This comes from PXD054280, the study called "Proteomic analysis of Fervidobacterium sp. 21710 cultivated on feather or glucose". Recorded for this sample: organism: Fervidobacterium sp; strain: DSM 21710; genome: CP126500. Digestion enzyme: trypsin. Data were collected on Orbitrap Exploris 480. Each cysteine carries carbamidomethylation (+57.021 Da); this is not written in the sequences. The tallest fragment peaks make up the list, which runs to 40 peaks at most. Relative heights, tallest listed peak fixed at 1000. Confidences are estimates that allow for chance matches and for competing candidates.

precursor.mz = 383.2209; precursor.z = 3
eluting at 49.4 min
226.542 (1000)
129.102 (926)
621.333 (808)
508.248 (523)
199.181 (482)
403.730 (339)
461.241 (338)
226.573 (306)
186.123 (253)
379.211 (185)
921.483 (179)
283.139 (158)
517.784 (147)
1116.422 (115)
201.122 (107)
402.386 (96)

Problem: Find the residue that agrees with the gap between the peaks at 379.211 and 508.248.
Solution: A difference of 129.037 is observed; it matches glutamate (E), residue mass 129.043.

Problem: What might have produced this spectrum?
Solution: LLDGKLEGFR
Confidence: high

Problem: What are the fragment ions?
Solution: y3 +GFR (379.211), y4 +E (508.248), y5 +L (621.333), y7^2 +GK (403.730), y8 +D (921.483), y8^2 (461.241), y9^2 +L (517.784), a2 (199.181), int. GK (186.123)

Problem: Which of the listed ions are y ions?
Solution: y3, y4, y5, y7, y8 and y9.

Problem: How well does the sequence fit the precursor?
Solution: m/z calculated: 383.2205. Resulting error: +1.0 ppm.